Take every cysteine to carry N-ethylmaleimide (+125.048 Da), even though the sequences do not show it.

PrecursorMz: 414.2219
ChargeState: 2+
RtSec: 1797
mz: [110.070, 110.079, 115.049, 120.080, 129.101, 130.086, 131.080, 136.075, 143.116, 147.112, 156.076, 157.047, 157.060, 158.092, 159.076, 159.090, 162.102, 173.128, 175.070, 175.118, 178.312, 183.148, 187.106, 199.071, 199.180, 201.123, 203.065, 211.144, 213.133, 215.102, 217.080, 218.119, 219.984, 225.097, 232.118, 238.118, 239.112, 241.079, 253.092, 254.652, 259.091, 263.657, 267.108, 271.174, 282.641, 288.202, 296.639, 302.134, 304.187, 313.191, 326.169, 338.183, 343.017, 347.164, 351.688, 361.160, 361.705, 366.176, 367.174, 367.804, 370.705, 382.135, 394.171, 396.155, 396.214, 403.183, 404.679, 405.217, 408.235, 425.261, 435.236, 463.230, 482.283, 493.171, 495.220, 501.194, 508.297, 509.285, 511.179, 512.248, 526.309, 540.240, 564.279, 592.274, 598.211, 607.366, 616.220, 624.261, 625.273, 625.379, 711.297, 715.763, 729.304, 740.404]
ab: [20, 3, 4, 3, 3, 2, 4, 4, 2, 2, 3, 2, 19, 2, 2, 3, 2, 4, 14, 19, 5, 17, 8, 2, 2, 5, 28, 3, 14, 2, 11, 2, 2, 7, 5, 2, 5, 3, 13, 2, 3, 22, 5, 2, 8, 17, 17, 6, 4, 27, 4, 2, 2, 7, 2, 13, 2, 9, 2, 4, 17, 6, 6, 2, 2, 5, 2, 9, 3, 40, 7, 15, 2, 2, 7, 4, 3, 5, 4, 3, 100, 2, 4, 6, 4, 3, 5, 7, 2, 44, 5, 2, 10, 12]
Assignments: 175.118 y1; 288.202 y2; 425.261 y3; 526.309 y4; 263.657 y4²⁺; 625.379 y5; 313.191 y5²⁺; 740.404 y6; 370.705 y6²⁺; 203.065 b2; 302.134 b3; 403.183 b4; 540.240 b5; 158.092 y1-NH3; 271.174 y2-NH3; 408.235 y3-NH3; 508.297 y4-H2O; 509.285 y4-NH3; 254.652 y4-H2O²⁺; 607.366 y5-H2O; 304.187 y5-H2O²⁺; 175.070 a2; 512.248 a5; 405.217 precursor-H2O²⁺; 173.128 internal-VT-CO; 187.106 internal-DV-CO; 201.123 internal-VT; 215.102 internal-DV; 239.112 internal-TH; 338.183 internal-VTH; 110.070 imm H
Best hit: SDVTHLR - secure
Modified residues: none
Elemental formula: C34H58N12O12
Calculated monoisotopic mass: 826.4297 Da
Mass error: -0.6 ppm
Intensity explained: 57%
Cleavages seen: 6 of 6
Neutral mass: 826.429 Da
Termini: one end was not made by the enzyme
Residues whose order the peaks leave open: none

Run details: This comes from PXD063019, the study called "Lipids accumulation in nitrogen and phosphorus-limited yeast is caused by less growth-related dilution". Species listed for the study: Yarrowia lipolytica and Rhodotorula toruloides. Cleaved with trypsin. The experiment used HCD for fragmentation.